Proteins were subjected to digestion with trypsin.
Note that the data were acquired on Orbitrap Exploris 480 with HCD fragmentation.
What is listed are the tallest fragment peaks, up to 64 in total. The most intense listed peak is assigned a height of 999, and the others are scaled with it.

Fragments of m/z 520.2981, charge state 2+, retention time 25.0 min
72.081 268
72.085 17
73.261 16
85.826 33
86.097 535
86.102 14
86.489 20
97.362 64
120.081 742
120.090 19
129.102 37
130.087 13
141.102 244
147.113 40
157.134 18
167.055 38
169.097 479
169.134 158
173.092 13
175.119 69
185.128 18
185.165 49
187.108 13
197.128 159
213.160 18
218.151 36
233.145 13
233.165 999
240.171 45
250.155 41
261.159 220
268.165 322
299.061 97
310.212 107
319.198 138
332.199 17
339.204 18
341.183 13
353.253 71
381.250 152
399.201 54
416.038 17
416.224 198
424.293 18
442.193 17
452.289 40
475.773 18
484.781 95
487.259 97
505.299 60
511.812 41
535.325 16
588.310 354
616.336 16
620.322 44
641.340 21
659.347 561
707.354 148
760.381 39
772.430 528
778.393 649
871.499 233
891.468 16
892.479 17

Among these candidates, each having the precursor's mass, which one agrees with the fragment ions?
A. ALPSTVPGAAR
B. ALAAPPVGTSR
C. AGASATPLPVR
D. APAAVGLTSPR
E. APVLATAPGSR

Answer: E, APVLATAPGSR.

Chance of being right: 0.99
Peak assignments: 72.081 is Imm-V, 86.097 is Imm-L/I, 141.102 is a2, 157.134 is internal LA-CO, 169.097 is b2, 169.134 is internal PV-CO, 173.092 is internal AT, 175.119 is y1, 185.128 is internal LA, 185.165 is internal VL-CO, 197.128 is internal PV, 213.160 is internal VL, 240.171 is a3, 250.155 is b3-H2O, 268.165 is b3, 310.212 is internal PVL, 341.183 is internal ATAP, 353.253 is a4, 381.250 is b4, 399.201 is y4-NH3, 416.224 is y4, 424.293 is a5, 452.289 is b5, 475.773 is y10-H2O(2+), 484.781 is y10(2+), 487.259 is y5, 535.325 is b6-H2O, 588.310 is y6, 641.340 is y7-H2O, 659.347 is y7, 772.430 is y8, 871.499 is y9
Likely interfering peptide: FIASDSVTAK (2+, m/z 519.78): 147.113 is y1, 218.151 is y2, 261.159 is b2, 319.198 is y3, 332.199 is b3, 505.299 is y5, 620.322 is y6, 707.354 is y7, 778.393 is y8